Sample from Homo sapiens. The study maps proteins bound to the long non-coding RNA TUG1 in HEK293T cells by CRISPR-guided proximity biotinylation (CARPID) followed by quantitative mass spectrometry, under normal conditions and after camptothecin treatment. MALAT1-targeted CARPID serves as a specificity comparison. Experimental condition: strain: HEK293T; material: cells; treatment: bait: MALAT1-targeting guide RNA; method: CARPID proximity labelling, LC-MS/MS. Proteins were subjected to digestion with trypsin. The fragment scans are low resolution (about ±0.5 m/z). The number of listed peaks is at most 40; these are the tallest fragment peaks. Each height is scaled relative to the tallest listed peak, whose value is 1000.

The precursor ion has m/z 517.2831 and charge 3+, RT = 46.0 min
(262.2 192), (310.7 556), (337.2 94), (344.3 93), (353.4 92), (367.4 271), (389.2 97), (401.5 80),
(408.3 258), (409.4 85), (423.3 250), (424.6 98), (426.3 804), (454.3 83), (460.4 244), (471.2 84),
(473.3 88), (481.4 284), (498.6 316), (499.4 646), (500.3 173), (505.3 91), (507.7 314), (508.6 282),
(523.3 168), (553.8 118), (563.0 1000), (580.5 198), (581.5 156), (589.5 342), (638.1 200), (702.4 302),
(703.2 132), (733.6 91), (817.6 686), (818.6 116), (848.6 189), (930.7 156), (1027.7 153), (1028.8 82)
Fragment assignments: 426.3: b11^3+, 817.6: y6, 310.7: b6^2+, 702.4: b12^2+, 367.4: b7^2+, 818.6: y6 iso1, 733.6: b7
Assignment: SIGYKAIHEYLQK - possible, 60%
Observed mass: 1548.827 Da